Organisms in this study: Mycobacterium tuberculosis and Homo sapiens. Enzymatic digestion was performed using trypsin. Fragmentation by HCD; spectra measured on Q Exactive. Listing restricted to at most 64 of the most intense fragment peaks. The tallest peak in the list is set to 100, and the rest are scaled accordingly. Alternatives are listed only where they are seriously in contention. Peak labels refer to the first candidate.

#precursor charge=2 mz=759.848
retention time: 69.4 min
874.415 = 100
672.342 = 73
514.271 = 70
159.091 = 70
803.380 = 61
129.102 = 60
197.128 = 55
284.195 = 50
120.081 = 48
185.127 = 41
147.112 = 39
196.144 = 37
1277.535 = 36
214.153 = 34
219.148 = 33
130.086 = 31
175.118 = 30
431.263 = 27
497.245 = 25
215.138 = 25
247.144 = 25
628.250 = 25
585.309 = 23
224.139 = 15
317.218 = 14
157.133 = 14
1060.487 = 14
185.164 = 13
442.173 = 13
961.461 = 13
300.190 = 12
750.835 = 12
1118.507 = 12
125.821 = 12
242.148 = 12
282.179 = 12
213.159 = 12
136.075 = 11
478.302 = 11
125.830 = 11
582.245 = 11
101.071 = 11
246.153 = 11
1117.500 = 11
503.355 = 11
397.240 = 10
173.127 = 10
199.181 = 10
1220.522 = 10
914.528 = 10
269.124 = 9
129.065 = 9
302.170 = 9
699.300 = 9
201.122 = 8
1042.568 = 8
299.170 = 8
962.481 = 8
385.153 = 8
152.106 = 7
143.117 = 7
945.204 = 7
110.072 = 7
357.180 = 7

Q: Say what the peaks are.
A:
175.118	y1
246.153	y2
514.271	y5
585.309	y6
672.342	y7
803.380	y8
874.415	y9
1060.487	y10
1117.500	y11
1220.522	y12
1277.535	y13
242.148	b2
299.170	b3
497.245	y5-NH3
224.139	b2-H2O
385.153	b4-NH3
442.173	b5-NH3
628.250	b6-NH3
101.071	a1
214.153	a2
750.835	precursor-H2O 2+
269.124	internal PGN
159.091	immonium W
1118.507	y11 iso1

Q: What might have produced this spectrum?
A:
1) QLGCGWAMSAPGNAR, 99%

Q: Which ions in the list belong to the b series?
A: b2 and b3.

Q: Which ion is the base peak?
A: The peak at m/z 874.415 is y9: the last 9 residues (AMSAPGNAR), charge 1+.